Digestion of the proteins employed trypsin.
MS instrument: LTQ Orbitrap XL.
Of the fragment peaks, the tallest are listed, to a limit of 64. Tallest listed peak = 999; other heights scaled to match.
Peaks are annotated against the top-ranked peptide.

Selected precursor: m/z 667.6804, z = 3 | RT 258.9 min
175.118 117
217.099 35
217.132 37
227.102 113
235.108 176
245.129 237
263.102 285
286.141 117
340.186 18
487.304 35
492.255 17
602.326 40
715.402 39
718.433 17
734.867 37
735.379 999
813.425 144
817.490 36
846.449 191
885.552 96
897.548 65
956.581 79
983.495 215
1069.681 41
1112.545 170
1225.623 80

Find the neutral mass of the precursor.
Neutral mass = 3 × (m/z − 1.00728) = 2000.019 Da.

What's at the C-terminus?
Arginine (R)

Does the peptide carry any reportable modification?
None to report.

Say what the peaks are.
175.118 → y1+
487.304 → y4+
602.326 → y5+
715.402 → y6+
846.449 → y7+
983.495 → y8+
492.255 → y8++
1112.545 → y9+
1225.623 → y10+
735.379 → y12++
813.425 → y14++
263.102 → b2+
235.108 → a2+
217.132 → internal-PF-CO
245.129 → internal-PF
286.141 → internal-DIG

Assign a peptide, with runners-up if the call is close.
FDIGVPFLEHMLDQIAR
Match confidence: near certain, 99%